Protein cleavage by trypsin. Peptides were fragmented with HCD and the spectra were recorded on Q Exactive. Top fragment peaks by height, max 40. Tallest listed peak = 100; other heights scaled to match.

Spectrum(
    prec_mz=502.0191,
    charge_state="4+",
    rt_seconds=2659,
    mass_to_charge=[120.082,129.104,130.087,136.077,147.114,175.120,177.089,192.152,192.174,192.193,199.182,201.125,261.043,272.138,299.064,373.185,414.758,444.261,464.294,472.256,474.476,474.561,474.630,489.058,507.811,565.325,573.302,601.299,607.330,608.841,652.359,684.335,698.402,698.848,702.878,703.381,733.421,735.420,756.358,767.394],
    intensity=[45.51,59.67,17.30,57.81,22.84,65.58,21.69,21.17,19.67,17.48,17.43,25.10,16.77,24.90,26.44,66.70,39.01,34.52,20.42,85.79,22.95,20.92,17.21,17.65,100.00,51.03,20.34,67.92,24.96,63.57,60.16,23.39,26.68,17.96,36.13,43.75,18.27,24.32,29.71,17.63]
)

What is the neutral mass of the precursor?
The value is 2004.047 Da, the product of (m/z − 1.00728) and 4.

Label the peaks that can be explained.
175.12 [y1+ +R], 414.76 [y7++], 464.29 [y8++ +V], 507.81 [y9++ +S], 565.33 [y10++ +D], 608.84 [y11++ +S], 652.36 [y12++ +S], 702.88 [y13++ +T], 272.14 [b2+ +RD], 373.19 [b3+ +T], 472.26 [b4+ +V], 601.30 [b5+ +E], 698.40 [y6-NH3+], 684.34 [b6-H2O+], 444.26 [a4+], 573.30 [a5+], 201.13 [TV internal], 703.38 [y13++ iso1]

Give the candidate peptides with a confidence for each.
{"RDTVETSSDSVIAEIARR": "99%"}

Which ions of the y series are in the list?
y1, y7, y8, y9, y10, y11, y12 and y13.